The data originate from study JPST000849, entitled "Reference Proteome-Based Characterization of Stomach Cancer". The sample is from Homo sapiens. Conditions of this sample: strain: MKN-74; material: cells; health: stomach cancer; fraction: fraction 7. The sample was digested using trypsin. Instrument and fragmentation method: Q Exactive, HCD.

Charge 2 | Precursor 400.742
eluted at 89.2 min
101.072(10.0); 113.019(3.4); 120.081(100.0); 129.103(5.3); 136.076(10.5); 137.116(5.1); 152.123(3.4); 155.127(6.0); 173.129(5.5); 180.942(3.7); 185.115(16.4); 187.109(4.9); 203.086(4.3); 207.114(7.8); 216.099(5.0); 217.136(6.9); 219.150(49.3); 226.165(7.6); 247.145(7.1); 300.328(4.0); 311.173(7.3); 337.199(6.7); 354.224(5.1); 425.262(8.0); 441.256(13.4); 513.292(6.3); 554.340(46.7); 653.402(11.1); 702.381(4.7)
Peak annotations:
- Imm-Q, 101.07
- Imm-F, 120.08
- y1-H2O, 137.12
- y1, 155.13
- SQ internal, 216.10
- a2, 219.15
- y2, 226.17
- b2, 247.15
- y3-NH3, 337.20
- y3, 354.22
- y4, 441.26
- y5, 554.34
- y6, 653.40
Interpretation: FVLSQAK[Label:13C(6)15N(2)] - 0.99
Mods: a heavy SILAC label on K7
Molecular formula: C31[13C]6H61N7[15N]2O10
Calculated mass: 799.4683 Da
Explained intensity: 73%
Backbone bonds with an ion: 6 of 6
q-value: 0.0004
From protein: Thioredoxin domain-containing protein 5 (TXNDC5, Q8NBS9)
Protein positions: 423-429
Protein's organism: Homo sapiens
Measured neutral mass: 799.469 Da
Order not fixed by the main ion series: none